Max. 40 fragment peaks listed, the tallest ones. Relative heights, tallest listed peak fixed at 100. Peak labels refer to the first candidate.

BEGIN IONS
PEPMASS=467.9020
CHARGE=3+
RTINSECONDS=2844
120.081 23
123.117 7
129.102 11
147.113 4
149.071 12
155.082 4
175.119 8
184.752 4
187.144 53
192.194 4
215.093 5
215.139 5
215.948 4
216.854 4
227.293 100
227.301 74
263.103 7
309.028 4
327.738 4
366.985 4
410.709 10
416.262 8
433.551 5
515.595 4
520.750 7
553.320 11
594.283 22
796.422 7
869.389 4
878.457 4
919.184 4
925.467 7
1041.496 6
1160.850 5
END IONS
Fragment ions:
mz,ion
175.119,y1
416.262,y3
553.320,y4
796.422,y6
925.467,y7
520.750,y8^2
594.283,y9^2
215.139,b2
187.144,a2
120.081,immonium F
Peptide candidates: {"TLFDEGWHQIR": "confident"}
PTMs: none; Elemental formula: C64H92N18O18; Calculated monoisotopic mass: 1400.6837 Da; Cleavages seen: 7 of 10; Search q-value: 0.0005; Protein match: Collagen alpha-1(XXI) chain (COL21A1, Q96P44); Residues: 343-353; Precursor neutral mass: 1400.684 Da; Order not shown by the fragments: T1-L2, G6-W7, Q9-I10

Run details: The sample material stems from Homo sapiens. Digestion was done with trypsin. Fragmentation was carried out by HCD, with Orbitrap Exploris 480 as the instrument.